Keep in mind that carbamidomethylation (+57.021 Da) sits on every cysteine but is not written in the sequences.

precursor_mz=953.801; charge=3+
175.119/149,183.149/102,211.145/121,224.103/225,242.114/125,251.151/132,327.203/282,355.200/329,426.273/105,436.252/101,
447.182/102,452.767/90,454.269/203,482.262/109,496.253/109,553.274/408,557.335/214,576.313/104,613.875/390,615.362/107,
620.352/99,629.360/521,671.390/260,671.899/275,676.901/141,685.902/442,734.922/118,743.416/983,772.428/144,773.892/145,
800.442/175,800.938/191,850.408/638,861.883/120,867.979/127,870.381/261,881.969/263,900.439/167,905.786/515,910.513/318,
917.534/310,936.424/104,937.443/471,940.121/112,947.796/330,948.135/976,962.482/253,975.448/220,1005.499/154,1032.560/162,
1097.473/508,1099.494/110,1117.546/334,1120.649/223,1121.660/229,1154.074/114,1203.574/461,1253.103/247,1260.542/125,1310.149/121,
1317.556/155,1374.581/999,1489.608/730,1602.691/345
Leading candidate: GSPLVGDRKPLHLDGGYCSPAEGFSSR (high)
Formula: C123H191N37O40S
Calculated monoisotopic mass: 2858.3770 Da
Explained intensity: 80%
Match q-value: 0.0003
Taxon: Homo sapiens
Measured neutral mass: 2858.381 Da
Stretches of unproven order: G1-S2, G6-D7, R8-K9, P10-L11, P20-E22, F24-S26
Peak labels:
y13 1374.581
b14++ 743.416
prec-NH3+++ 948.135
y14 1489.608
y8 850.408
b12++ 629.360
y25+++ 905.786
y10 1097.473
y9 937.443
y22++ 1203.574
b13++ 685.902
y5 553.274
y15 1602.691
y20++ 1117.546
prec-H2O+++ 947.796
b4 355.200
b9 910.513
a4 327.203
b17++ 881.969
y16++ 870.381
y23++ 1253.103
b11 iso1 1121.660
b3-H2O 224.103
b11 1120.649
y18++ 975.448
b5 454.269
b16++ iso1 800.938
b16++ 800.442
y12 1317.556
b19++ 1005.499
y1 175.119
b13-H2O++ 676.901
internal-LH 251.151
b3 242.114
y11 1260.542
internal-PL 211.145
b22++ 1154.074
y4 496.253
internal-PLVGD 482.262
a5 426.273
internal-PLHLD 576.313
internal-PL-CO 183.149
b5-H2O 436.252
b12-H2O++ 620.352

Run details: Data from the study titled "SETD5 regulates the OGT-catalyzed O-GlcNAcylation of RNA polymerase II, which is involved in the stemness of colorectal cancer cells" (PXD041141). Species: Homo sapiens. Digestion: trypsin. The instrument in this experiment was Orbitrap Fusion Lumos; ions were fragmented by HCD.